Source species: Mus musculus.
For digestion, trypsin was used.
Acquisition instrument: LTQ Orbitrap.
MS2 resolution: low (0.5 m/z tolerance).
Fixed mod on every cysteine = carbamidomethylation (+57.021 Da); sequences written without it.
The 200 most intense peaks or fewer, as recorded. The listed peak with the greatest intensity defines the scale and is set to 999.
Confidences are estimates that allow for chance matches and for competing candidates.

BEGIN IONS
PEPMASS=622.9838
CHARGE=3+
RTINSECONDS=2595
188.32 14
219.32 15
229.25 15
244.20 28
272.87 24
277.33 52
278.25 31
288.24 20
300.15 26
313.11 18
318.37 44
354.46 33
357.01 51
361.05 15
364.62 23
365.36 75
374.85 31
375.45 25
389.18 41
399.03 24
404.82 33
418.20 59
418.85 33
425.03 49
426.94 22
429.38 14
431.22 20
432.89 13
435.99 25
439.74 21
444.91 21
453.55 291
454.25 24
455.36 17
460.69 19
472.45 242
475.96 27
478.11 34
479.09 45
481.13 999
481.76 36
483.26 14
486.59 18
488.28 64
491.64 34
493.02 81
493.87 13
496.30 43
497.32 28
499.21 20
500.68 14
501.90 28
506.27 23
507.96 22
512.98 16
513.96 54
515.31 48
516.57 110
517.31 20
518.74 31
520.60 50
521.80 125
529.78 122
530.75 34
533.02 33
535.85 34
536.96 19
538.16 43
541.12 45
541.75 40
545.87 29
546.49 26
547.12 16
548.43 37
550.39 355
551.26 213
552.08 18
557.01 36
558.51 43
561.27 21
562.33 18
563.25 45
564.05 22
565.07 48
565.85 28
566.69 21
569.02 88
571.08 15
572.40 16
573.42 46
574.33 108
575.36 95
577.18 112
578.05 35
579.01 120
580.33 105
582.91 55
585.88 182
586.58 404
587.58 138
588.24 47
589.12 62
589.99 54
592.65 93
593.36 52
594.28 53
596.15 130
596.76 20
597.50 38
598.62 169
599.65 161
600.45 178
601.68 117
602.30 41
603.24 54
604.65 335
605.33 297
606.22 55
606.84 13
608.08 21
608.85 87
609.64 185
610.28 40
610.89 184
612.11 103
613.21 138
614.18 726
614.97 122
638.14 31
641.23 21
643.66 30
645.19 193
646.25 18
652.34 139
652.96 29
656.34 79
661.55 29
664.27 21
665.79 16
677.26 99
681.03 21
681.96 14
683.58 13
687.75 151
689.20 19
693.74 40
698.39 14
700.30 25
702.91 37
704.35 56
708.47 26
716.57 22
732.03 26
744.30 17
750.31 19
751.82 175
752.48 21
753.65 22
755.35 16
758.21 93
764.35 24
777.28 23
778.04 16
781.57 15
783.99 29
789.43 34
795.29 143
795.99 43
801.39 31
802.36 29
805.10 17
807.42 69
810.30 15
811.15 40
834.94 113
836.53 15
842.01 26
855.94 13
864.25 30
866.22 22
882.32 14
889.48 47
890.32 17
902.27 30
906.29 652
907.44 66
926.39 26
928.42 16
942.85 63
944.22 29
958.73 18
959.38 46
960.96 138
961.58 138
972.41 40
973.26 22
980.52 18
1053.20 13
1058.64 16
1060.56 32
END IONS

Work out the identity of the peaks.
- y7, 807.42
- y9, 961.58
- b8, 764.35
- b10, 906.29
- b12, 1060.56
- b14++, 652.34
- b15++, 687.75
- b16++, 751.82
- b17++, 795.29
- b12-H2O++, 521.80
- b18-H2O++, 834.94
- b10 isotope, 907.44

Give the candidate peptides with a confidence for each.
1. GAVEAAHQAAPGWGAQSPR[Label:13C(6)] - 98%

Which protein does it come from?
Aldehyde dehydrogenase family 16 member A1 (Aldh16a1, Q571I9), residues 568 to 586.

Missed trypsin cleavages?
No, none.